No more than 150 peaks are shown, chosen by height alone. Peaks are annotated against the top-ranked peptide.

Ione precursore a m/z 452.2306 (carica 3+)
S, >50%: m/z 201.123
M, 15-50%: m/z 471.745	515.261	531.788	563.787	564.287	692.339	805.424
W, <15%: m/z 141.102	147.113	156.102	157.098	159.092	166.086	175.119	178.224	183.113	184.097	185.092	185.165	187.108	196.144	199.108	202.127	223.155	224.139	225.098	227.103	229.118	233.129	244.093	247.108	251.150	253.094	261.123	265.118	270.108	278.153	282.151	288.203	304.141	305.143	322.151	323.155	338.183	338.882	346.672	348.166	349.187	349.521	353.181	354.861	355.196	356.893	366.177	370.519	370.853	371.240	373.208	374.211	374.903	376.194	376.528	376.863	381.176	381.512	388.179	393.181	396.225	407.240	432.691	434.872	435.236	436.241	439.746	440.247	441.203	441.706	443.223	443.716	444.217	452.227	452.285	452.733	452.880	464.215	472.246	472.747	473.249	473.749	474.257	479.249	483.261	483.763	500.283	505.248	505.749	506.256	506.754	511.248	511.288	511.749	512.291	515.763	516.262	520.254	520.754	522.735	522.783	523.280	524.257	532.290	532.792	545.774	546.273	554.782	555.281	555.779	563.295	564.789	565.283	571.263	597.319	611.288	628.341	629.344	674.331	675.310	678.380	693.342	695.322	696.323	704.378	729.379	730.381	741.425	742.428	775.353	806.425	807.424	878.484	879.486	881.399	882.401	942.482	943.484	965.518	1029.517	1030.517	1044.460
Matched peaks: 175.119 = y1, 288.203 = y2, 435.236 = y3, 692.339 = y5, 346.672 = y5^2, 805.424 = y6, 942.482 = y7, 471.745 = y7^2, 1029.517 = y8, 515.261 = y8^2, 563.787 = y9^2, 376.194 = y9^3, 229.118 = b2, 371.240 = y3-CH4SO, 500.283 = y4-CH4SO, 546.273 = y4-H2O, 628.341 = y5-CH4SO, 674.331 = y5-H2O, 675.310 = y5-NH3, 741.425 = y6-CH4SO, 878.484 = y7-CH4SO, 439.746 = y7-CH4SO^2, 965.518 = y8-CH4SO, 483.261 = y8-CH4SO^2, 531.788 = y9-CH4SO^2, 554.782 = y9-H2O^2, 201.123 = a2, 157.098 = int PS-CO, 185.092 = int PS, 223.155 = int HI-CO, 225.098 = int SH, 251.150 = int HI, 304.141 = int PSH-H2O, 322.151 = int PSH, 338.183 = int SHI, 563.295 = int PSHIQ, 202.127 = a2 iso1, 305.143 = int PSH-H2O iso1, 323.155 = int PSH iso1, 376.528 = y9^3 iso1, 376.863 = y9^3 iso2, 436.241 = y3 iso1, 440.247 = y7-CH4SO^2 iso1, 472.246 = y7^2 iso1, 472.747 = y7^2 iso2, 473.249 = y7^2 iso3, 483.763 = y8-CH4SO^2 iso1, 515.763 = y8^2 iso1, 516.262 = y8^2 iso2, 532.290 = y9-CH4SO^2 iso1, 532.792 = y9-CH4SO^2 iso2, 555.281 = y9-H2O^2 iso1, 555.779 = y9-H2O^2 iso2, 564.287 = y9^2 iso1, 564.789 = y9^2 iso2, 629.344 = y5-CH4SO iso1, 693.342 = y5 iso1, 742.428 = y6-CH4SO iso1, 806.425 = y6 iso1, 807.424 = y6 iso2, 879.486 = y7-CH4SO iso1, 943.484 = y7 iso1, 1030.517 = y8 iso1
Peptide matches: {"DLPSHIQEM[Oxidation]LR": 0.98}
PTMs: oxidation on M9
Chemical formula: C57H95N17O19S
Mass error: -0.8 ppm
Matched intensity: 71%
Bond coverage: 8 of 10
Protein match: Probable helicase senataxin (Setx, A2AKX3)
Location: 2048-2058
Precursor neutral mass: 1353.670 Da
Stretches of unproven order: D1-L2, Q7-E8
Probable co-eluting peptide: VLPYWGNPHDR (3+, m/z 451.90): 524.257 = y4, 695.322 = y6, 881.399 = y7, 1044.460 = y8

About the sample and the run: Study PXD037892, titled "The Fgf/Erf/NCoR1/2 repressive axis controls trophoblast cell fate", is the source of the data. Origin (species): Mus musculus. Conditions of this sample: strain: TSGFP trophoblast stem cell line; material: trophoblast stem cells; genotype: Tbl1x-3xFlag overexpression; treatment: PD0325901; dose: 3 µM; extract: anti-FLAG co-immunoprecipitation of nuclear extract, on-bead digest; method: Orbitrap Fusion Lumos. enzyme=trypsin. Fragmented using HCD.